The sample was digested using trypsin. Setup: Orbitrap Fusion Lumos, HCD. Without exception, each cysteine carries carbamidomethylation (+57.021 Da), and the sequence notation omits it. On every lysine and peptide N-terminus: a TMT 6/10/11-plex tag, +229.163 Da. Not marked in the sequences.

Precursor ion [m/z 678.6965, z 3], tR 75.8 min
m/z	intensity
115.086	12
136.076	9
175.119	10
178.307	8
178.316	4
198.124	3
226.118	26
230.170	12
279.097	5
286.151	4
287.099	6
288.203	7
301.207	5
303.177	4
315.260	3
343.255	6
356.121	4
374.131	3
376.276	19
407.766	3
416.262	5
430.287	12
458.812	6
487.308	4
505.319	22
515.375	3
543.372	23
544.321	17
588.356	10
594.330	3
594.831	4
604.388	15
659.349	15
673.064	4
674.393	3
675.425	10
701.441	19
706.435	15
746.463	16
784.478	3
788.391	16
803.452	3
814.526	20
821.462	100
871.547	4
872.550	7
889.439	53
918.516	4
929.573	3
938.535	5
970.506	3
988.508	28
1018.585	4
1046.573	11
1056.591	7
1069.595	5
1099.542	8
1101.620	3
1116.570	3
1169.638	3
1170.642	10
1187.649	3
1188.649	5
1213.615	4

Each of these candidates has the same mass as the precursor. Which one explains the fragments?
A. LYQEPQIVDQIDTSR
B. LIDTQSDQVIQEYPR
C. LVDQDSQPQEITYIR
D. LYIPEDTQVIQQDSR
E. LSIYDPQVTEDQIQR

E, LSIYDPQVTEDQIQR. Matched fragment ions of the b and y series: 3 for A, 2 for B, 3 for C, 2 for D and 17 for E.

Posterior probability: 99%
Explained peaks:
* 175.12 = y1
* 303.18 = y2
* 416.26 = y3
* 544.32 = y4
* 659.35 = y5
* 788.39 = y6
* 889.44 = y7
* 988.51 = y8
* 1116.57 = y9
* 1213.62 = y10
* 343.26 = b1
* 430.29 = b2
* 543.37 = b3
* 706.44 = b4
* 821.46 = b5
* 918.52 = b6
* 1046.57 = b7
* 286.15 = y2-NH3
* 970.51 = y8-H2O
* 1099.54 = y9-NH3
* 803.45 = b5-H2O
* 315.26 = a1
* 515.38 = a3
* 1018.59 = a7
* 198.12 = internal-PQ-CO
* 226.12 = internal-PQ
* 279.10 = internal-YD
* 136.08 = Y immonium
* 230.17 = cleaved tag
Probable co-eluting peptide: GVTTIIGGGDSVAAVEK (3+, m/z 678.06): y1 376.28, b3 487.31, y2 505.32, b4 588.36, y3 604.39, y4 675.43, b5 701.44, y5 746.46, b6 814.53, b7 871.55, b11 1187.65